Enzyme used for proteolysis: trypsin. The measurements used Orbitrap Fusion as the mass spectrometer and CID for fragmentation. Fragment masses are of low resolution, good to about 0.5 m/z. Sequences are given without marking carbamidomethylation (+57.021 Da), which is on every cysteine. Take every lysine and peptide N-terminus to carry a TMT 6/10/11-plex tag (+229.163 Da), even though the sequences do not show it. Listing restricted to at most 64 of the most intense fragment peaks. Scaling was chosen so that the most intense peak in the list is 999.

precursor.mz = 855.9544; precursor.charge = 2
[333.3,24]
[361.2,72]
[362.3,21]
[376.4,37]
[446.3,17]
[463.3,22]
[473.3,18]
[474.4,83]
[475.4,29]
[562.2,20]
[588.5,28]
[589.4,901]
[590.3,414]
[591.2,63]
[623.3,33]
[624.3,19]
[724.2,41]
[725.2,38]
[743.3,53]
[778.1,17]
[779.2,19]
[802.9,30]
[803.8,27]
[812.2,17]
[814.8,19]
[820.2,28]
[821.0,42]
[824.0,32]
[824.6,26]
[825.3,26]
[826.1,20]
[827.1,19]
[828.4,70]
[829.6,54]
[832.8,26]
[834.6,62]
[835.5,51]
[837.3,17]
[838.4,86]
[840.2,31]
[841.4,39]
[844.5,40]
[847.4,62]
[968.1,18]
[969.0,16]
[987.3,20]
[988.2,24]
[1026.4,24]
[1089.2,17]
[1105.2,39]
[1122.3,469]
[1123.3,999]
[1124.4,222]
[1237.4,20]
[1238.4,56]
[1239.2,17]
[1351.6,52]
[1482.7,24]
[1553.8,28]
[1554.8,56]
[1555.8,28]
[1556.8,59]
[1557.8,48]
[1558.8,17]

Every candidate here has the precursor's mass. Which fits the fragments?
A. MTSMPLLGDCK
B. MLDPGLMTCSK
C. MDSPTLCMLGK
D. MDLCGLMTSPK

B, i.e. MLDPGLMTCSK. b and y ion matches: 3 for A, 13 for B, 4 for C and 7 for D.

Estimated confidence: 0.99
Peaks accounted for:
m/z 589.4: b3
m/z 1122.3: y8
m/z 590.3: b3 isotope
m/z 838.4: b6-H2O or y5-NH3
m/z 474.4: b2
m/z 361.2: b1
m/z 828.4: a6
m/z 743.3: b5
m/z 724.2: y4
m/z 376.4: y1
m/z 623.3: y3
m/z 475.4: b2 isotope
m/z 333.3: a1
m/z 463.3: y2
m/z 362.3: b1 isotope
m/z 987.3: b7